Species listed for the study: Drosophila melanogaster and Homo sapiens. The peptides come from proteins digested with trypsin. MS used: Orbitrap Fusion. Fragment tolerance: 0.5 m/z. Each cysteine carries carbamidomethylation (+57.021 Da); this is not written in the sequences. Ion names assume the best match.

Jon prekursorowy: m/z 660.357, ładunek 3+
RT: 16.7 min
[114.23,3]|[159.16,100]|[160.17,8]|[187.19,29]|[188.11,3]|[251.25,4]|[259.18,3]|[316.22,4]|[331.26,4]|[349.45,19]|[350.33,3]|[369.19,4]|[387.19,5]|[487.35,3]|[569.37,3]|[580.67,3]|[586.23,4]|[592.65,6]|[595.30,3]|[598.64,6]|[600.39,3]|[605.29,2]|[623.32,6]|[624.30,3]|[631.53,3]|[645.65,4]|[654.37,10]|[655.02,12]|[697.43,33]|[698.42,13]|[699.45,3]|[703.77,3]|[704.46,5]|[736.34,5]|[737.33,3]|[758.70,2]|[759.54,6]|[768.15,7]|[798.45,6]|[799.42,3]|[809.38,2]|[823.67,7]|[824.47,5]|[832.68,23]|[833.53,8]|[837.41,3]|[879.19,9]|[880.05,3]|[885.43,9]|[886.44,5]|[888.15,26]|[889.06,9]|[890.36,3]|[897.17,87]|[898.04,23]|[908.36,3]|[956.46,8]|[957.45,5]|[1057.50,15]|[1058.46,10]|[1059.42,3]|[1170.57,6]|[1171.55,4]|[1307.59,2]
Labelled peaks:
ion	m/z
y3	331.26
y4	487.35
y5	600.39
y6	697.43
y6^2	349.45
y7	798.45
y8	885.43
y9	956.46
y10	1057.50
y11	1170.57
y12	1307.59
y13^2	703.77
y15^2	832.68
y16^2	897.17
b2	187.19
b3	316.22
b7	809.38
y16-18^2	888.15
a2	159.16
y6+i	698.42
y7+i	799.42
y8+i	886.44
y9+i	957.45
y10+i	1058.46
y11+i	1171.55
Proposed peptide: SVEEQVHLTASTPLRPSK, probability 99%
Formula: C85H143N25O29 | Theoretical neutral mass: 1978.0484 Da | Explained intensity: 67% | Bond coverage: 13 of 17 | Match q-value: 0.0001 | Protein: Coilin (coil, A1Z7A8) | Organism: Drosophila melanogaster | Measured neutral mass: 1978.049 Da | Residues the ladder does not order: S1-V2, E4-Q5, P16-K18